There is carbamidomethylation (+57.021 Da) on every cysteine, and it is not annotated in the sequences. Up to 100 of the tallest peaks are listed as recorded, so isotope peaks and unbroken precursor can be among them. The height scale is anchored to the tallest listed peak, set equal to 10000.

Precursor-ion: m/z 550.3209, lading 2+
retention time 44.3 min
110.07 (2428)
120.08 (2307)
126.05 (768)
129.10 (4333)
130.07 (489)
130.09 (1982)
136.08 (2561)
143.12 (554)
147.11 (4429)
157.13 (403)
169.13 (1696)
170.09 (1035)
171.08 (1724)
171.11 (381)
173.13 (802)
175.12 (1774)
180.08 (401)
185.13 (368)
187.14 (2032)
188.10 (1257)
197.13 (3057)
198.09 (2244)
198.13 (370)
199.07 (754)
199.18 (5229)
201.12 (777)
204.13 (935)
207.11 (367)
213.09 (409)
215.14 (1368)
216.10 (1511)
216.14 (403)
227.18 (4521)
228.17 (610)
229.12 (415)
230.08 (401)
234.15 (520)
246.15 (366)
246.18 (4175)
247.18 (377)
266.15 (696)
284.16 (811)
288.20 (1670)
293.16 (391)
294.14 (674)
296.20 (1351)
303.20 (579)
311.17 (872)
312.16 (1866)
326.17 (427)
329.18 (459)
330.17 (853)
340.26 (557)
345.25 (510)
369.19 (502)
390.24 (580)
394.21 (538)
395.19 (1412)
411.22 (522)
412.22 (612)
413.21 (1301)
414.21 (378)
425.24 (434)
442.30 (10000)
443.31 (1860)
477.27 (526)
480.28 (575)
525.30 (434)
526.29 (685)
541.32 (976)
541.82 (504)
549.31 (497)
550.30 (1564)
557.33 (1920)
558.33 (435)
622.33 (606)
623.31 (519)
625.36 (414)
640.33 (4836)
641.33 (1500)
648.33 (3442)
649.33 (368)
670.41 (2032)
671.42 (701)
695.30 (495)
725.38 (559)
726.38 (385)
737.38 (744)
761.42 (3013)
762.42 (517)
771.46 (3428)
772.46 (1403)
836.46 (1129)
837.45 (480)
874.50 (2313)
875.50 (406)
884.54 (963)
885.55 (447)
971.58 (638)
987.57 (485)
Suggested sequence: QSLTLDPVVK
Probability correct: 99%
Elemental formula: C49H86N12O16
Intensity explained: 59%
Bond coverage: 9 of 9
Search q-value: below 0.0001
Protein: Heat shock 70 kDa protein 4 (HSPA4, G1SV05)
Protein positions: 752-761
Organism: Oryctolagus cuniculus
Measured neutral mass: 1098.627 Da
Labelled peaks: 147.11 y1; 246.18 y2; 345.25 y3; 442.30 y4; 557.33 y5; 670.41 y6; 771.46 y7; 884.54 y8; 971.58 y9; 216.10 b2; 329.18 b3; 129.10 y1-18; 130.09 y1-17; 228.17 y2-18; 198.09 b2-18; 199.07 b2-17; 311.17 b3-18; 312.16 b3-17; 412.22 b4-18; 413.21 b4-17; 525.30 b5-18; 526.29 b5-17; 640.33 b6-18; 737.38 b7-18; 836.46 b8-18; 188.10 a2; 541.32 precursor-18^2; 169.13 PV-28 internal; 173.13 SL-28 internal; 187.14 LT-28 internal; 197.13 PV internal; 201.12 SL internal; 213.09 DP internal; 215.14 LT internal; 229.12 LD internal; 296.20 PVV internal; 326.17 LDP internal; 330.17 TLD internal; 411.22 DPVV internal; 425.24 LDPV internal; 198.13 PV internal+i; 247.18 y2+i; 414.21 b4-17+i; 443.31 y4+i; 558.33 y5+i; 641.33 b6-18+i; 671.42 y6+i; 772.46 y7+i; 885.55 y8+i
Likely also present: LLIIGNSSVGK, 2+, precursor 550.84. Ions: 204.13 y2; 227.18 b2; 303.20 y3; 340.26 b3; 390.24 y4; 648.33 y7; 761.42 y8; 874.50 y9

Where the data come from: Material from Oryctolagus cuniculus was analysed. Peptides were generated by digestion with trypsin. Instrument for these spectra: Orbitrap Exploris 240.